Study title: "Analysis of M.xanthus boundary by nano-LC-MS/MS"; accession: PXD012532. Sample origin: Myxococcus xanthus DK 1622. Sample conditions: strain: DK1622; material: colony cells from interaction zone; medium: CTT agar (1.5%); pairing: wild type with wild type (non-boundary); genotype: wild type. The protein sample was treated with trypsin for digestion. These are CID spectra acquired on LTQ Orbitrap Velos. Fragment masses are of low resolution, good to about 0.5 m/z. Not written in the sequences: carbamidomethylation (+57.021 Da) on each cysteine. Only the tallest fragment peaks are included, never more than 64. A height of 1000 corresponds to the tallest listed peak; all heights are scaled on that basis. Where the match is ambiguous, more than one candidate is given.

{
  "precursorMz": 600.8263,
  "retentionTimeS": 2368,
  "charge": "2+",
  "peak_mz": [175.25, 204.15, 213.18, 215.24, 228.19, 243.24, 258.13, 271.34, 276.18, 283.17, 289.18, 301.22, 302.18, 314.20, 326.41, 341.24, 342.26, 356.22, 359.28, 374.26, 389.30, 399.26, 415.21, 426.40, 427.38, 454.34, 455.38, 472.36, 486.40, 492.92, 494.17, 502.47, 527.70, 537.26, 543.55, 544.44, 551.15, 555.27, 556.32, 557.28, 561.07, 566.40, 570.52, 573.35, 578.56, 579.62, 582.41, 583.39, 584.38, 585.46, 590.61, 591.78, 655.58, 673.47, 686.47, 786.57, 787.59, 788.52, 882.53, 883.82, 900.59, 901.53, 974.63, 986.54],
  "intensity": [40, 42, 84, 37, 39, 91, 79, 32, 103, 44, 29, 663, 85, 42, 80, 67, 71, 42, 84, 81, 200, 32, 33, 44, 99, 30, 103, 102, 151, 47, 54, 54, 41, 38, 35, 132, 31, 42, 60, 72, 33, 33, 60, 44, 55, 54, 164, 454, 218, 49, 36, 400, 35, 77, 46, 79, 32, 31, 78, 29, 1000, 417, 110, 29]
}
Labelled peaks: {"204.15": "y2", "215.24": "b2", "301.22": "y3", "399.26": "y4-NH3", "544.44": "y5", "591.78": "prec-H2O++", "673.47": "y6", "786.57": "y7", "787.59": "y7 iso1", "882.53": "b8-H2O", "900.59": "b8", "901.53": "b8 iso1", "986.54": "y9"}
Proposed peptide: LTAEIEKDPGK (very strong, 99%)
Modifications: none; Formula: C52H89N13O19; Matched intensity: 44%; Bonds covered: 6 of 10; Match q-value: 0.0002; From protein: Biopolymer transport protein, ExbD/TolR family (MXAN_1447, Q1DCB9); Species: Myxococcus xanthus; Observed mass: 1199.638 Da; Stretches of unproven order: L1-T2, A3-E4, K7-D8, G10-K11